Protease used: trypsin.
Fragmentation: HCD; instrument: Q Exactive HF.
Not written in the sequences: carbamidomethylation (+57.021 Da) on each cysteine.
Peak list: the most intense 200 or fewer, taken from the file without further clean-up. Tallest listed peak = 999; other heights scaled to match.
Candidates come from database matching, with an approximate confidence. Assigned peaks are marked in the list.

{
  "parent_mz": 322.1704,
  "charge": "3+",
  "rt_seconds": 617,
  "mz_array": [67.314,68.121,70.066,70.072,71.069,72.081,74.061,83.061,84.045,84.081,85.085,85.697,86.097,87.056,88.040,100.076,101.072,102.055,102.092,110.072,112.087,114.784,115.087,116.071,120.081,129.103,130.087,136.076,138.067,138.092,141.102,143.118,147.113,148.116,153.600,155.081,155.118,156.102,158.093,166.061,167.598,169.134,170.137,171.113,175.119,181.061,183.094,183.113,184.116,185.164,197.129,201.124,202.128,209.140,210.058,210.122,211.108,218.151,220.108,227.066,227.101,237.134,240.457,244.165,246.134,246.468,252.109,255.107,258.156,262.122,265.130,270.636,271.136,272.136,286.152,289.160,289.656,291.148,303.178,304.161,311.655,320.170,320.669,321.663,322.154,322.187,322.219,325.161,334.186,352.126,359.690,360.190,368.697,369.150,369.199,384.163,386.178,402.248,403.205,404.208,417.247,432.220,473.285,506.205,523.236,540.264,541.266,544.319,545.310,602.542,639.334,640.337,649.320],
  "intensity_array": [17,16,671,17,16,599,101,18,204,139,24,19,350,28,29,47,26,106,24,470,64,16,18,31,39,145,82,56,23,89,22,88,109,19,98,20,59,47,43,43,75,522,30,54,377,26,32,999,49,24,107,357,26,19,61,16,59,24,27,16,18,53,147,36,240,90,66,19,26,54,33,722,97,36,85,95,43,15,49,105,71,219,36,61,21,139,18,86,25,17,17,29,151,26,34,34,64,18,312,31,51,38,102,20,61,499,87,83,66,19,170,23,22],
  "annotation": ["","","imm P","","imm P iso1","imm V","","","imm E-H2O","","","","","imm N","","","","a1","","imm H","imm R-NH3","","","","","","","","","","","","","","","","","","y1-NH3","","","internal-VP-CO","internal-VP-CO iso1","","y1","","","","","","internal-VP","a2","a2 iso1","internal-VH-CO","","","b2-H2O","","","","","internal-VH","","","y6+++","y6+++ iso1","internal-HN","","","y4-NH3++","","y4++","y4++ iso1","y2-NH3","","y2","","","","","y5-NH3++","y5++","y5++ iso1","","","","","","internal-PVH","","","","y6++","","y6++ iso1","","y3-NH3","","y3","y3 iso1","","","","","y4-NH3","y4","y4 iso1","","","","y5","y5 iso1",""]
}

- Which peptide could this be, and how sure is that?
  EVPVHNNR (99%)